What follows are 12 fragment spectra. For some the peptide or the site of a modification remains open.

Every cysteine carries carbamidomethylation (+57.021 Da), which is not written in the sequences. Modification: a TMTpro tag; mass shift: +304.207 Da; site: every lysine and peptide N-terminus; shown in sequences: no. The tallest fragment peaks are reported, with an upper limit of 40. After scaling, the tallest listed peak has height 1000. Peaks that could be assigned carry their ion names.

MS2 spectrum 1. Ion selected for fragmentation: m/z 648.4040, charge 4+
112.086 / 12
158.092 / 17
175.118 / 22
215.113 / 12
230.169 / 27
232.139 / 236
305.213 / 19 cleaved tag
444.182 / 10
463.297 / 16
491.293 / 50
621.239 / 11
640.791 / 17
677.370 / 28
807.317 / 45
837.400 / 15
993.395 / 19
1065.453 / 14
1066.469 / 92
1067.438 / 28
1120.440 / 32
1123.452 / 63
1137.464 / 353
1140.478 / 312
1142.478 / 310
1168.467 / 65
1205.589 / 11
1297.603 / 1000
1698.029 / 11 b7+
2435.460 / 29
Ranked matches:
1) KANDKLDTVLEK | 45%
2) none of these | 55%

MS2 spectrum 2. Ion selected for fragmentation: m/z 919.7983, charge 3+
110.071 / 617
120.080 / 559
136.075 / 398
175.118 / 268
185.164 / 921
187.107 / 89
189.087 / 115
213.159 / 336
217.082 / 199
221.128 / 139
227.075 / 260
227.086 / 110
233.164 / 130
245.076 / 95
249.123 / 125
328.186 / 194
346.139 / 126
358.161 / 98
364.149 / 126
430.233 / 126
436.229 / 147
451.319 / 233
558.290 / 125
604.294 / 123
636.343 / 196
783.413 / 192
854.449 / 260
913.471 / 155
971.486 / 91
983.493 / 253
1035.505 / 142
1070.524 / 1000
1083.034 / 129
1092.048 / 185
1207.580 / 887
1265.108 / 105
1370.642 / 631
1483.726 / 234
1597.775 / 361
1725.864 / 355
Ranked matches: no reliable match

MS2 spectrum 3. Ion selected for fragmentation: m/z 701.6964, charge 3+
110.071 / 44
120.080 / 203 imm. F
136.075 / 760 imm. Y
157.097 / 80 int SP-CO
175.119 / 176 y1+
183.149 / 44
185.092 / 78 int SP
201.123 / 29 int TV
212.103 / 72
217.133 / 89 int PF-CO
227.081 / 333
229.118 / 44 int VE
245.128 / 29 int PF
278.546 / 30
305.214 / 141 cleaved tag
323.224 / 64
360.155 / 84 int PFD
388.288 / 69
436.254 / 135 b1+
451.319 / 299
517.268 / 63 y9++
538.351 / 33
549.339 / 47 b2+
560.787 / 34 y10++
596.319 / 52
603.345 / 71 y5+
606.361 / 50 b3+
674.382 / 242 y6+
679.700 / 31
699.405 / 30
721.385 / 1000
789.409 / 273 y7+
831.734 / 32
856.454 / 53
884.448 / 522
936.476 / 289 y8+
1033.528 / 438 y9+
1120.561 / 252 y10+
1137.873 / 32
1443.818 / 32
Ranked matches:
1) MLGNYVSPFDATVVER isolated at M+1 | 90%

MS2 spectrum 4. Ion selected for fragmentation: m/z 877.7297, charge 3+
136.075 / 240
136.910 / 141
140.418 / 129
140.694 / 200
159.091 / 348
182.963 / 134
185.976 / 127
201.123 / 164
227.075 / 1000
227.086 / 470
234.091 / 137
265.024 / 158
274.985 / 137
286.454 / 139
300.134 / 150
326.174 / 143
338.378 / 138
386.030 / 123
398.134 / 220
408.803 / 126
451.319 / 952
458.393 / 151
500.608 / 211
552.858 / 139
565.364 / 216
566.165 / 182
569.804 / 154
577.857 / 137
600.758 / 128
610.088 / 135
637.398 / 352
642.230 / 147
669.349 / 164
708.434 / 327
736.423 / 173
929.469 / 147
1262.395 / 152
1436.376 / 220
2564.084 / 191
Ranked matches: no confident match

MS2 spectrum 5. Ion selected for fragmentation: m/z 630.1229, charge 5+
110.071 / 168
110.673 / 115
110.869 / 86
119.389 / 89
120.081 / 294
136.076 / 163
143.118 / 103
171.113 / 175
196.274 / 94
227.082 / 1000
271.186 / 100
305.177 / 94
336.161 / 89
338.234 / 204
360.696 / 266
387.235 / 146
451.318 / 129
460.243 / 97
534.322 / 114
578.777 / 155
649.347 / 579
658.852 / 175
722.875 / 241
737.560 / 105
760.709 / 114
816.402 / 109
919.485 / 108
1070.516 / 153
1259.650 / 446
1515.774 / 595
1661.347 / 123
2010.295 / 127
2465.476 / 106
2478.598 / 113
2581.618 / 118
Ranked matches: none found

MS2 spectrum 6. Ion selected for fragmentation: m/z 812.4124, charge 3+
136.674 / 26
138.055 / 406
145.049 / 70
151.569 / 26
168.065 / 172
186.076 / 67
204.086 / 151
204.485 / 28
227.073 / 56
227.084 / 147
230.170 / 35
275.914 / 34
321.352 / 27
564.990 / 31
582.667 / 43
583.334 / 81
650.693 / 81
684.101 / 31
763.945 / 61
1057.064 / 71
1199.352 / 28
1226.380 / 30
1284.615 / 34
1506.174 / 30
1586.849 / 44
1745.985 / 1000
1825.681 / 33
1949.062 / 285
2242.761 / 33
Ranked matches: unknown

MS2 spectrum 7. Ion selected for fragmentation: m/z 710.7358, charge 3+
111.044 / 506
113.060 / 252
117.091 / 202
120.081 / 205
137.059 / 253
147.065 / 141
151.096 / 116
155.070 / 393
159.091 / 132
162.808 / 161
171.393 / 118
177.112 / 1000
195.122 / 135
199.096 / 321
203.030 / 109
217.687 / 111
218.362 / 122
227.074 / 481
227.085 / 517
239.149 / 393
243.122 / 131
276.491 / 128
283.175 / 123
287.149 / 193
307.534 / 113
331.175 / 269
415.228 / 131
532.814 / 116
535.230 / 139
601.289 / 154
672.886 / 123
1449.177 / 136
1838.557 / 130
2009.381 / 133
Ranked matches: no reliable match

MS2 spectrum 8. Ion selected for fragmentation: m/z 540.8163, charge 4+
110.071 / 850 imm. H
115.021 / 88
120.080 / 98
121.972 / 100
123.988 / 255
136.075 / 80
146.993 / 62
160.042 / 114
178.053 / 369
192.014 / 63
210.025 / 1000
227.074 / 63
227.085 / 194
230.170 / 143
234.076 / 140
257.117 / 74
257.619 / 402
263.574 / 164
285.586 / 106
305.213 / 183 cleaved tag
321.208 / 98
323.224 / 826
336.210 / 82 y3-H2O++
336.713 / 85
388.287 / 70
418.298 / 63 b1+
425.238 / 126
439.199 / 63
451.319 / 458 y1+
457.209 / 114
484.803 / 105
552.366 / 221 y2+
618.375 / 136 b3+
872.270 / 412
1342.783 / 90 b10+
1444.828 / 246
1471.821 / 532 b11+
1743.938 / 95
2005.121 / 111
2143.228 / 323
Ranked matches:
1) IAEMGRPILGEHTK | 80%
2) none of these | 20%

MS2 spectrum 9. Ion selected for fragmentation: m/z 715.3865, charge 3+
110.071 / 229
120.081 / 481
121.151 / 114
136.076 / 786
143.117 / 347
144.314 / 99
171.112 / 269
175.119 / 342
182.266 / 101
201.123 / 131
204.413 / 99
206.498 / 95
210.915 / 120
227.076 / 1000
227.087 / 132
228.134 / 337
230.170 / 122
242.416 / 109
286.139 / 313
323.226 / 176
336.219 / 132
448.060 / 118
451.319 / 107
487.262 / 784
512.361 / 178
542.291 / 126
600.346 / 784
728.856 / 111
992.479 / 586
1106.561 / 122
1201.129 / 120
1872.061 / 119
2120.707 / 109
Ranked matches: no confident match

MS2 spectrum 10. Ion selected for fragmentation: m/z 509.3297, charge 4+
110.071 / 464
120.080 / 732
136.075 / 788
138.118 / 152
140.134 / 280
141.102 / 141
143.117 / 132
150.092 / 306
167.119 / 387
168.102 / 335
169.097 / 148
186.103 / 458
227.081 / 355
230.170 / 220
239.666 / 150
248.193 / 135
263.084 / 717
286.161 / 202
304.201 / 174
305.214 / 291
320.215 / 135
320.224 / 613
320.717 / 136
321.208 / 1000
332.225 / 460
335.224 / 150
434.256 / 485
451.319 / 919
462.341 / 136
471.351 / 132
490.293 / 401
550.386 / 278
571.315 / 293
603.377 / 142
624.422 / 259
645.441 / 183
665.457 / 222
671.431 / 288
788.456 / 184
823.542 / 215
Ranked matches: unassigned

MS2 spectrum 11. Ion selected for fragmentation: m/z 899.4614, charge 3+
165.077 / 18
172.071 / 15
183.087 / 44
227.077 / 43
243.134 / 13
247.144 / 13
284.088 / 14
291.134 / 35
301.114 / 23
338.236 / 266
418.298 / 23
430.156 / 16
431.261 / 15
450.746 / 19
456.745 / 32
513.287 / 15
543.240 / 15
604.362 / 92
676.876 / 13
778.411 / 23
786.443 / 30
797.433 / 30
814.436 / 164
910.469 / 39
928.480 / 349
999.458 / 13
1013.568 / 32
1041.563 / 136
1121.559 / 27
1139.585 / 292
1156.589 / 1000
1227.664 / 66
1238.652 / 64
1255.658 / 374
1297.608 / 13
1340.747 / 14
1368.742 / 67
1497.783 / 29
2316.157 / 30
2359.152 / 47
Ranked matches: no peptide assigned

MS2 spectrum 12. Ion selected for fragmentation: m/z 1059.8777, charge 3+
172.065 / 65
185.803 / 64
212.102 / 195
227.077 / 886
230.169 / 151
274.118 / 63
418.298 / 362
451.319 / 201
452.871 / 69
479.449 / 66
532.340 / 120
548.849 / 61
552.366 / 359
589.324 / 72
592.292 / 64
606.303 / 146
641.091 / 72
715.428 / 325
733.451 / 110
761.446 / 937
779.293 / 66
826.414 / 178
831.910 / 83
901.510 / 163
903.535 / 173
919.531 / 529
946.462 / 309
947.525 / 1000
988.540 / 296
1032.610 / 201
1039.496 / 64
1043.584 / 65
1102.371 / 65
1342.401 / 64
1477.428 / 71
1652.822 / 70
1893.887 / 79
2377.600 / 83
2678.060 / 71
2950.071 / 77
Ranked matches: unassigned

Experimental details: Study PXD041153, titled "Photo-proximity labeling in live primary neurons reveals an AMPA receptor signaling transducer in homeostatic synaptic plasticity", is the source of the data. The sample was sourced from Rattus norvegicus. Digest: trypsin. Instrument for these spectra: Orbitrap Exploris 480. The peak lists were processed by MaxQuant, which moves fragments of known charge to their 1+ m/z.